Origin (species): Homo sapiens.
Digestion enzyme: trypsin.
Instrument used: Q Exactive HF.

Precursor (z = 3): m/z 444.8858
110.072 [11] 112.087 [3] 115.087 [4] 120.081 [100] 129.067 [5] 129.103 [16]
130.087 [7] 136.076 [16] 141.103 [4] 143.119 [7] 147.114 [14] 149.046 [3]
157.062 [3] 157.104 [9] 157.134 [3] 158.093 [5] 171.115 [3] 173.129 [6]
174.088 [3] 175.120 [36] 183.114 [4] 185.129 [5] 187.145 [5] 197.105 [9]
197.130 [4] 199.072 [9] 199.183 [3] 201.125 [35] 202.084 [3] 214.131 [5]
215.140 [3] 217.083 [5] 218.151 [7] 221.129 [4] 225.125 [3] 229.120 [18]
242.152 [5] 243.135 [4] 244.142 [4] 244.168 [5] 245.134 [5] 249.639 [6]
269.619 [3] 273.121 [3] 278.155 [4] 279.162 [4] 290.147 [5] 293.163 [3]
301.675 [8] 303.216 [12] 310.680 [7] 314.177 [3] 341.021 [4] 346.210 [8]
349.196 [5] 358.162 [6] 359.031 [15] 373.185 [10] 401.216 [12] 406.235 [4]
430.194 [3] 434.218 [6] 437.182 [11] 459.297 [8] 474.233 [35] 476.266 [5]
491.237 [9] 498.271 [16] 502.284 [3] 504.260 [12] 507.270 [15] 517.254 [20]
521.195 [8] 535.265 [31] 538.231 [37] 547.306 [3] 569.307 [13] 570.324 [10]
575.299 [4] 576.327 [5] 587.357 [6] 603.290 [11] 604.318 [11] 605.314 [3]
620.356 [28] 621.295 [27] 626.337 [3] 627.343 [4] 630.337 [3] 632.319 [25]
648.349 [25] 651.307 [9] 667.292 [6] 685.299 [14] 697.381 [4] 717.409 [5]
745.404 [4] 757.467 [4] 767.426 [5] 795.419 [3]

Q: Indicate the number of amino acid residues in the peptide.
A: 11 residues.

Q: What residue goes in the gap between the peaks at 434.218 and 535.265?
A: A residue mass of 101.048, that of threonine (T), matches the observed gap of 101.047.

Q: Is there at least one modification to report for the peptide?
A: Modified: yes (oxidation on M9).

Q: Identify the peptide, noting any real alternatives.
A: {"GRYGTLFTM[+15.9949]DR": "99%"}

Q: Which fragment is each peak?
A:
120.081  F immonium
538.231  y4
175.120  y1
474.233  y4-CH4SO
535.265  b5
620.356  a6
648.349  b6
517.254  b5-H2O
136.076  Y immonium
507.270  a5
685.299  y5
437.182  y3
373.185  y3-CH4SO
197.105  b2-NH3
434.218  b4
667.292  y5-H2O
349.196  a3
290.147  y2
158.093  y1-NH3
214.131  b2
767.426  a7
112.087  R-NH3 immonium
273.121  y2-NH3
630.337  b6-H2O
269.619  y4²⁺
795.419  b7

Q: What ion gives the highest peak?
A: The signal at m/z 120.081 corresponds to F immonium, namely the immonium ion of phenylalanine.

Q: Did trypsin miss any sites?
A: 1: after R2.

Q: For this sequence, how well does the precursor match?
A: Calculated m/z: 444.8837; error: +4.8 ppm.